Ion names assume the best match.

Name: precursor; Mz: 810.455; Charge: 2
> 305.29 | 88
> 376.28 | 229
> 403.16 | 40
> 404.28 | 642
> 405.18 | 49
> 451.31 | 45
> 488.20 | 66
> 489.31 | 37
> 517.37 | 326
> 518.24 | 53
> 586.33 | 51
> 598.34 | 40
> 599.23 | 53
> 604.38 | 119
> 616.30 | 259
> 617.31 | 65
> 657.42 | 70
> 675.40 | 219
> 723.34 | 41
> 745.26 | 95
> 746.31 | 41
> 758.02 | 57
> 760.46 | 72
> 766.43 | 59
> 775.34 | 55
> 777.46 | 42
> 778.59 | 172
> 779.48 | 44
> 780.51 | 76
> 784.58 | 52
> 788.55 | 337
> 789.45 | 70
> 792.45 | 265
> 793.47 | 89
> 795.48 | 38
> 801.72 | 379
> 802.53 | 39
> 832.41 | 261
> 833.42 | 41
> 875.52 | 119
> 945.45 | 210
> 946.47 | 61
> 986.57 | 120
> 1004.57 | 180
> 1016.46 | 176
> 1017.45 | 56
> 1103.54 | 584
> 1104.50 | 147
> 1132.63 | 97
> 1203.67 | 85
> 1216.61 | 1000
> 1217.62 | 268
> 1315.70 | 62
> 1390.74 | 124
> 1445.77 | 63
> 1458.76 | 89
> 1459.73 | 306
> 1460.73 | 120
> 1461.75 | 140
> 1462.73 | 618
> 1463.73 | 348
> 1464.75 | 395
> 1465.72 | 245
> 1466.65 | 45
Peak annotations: 488.20 is y4 | 616.30 is y5 +Q | 745.26 is y6 +E | 832.41 is y7 +S | 945.45 is y8 +L | 1016.46 is y9 +A | 1103.54 is y10 +S | 1216.61 is y11 +I | 404.28 is b1 +(tmtpro)-V | 517.37 is b2 +I | 604.38 is b3 +S | 675.40 is b4 +A | 788.55 is b5 +L | 875.52 is b6 +S | 1004.57 is b7 +E | 1132.63 is b8 +Q | 1203.67 is b9 +A | 1445.77 is b11 +NQ | 598.34 is y5-H2O | 599.23 is y5-NH3 | 586.33 is b3-H2O | 657.42 is b4-H2O | 986.57 is b7-H2O | 376.28 is a1 | 760.46 is a5 | 801.72 is precursor-H2O++ | 405.18 is b1 13C | 518.24 is b2 13C | 617.31 is y5 13C | 746.31 is y6 13C | 789.45 is b5 13C | 833.42 is y7 13C | 946.47 is y8 13C | 1017.45 is y9 13C | 1104.50 is y10 13C | 1217.62 is y11 13C
Shortlist:
  (tmtpro)-VISALSEQANQR: secure
Chemical formula: C62[13C]7H119N19[15N]2O23
Cleavages seen: 10 of 11
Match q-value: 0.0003
Protein match: Kinesin-like protein KIF14 (KIF14, Q15058)

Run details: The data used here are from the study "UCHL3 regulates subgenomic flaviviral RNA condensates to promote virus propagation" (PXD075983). Organism(s): Homo sapiens. Enzymatic digestion was performed using trypsin. Acquisition details: instrument Q Exactive HF, fragmentation CID. MS2 resolution: low (0.5 m/z tolerance).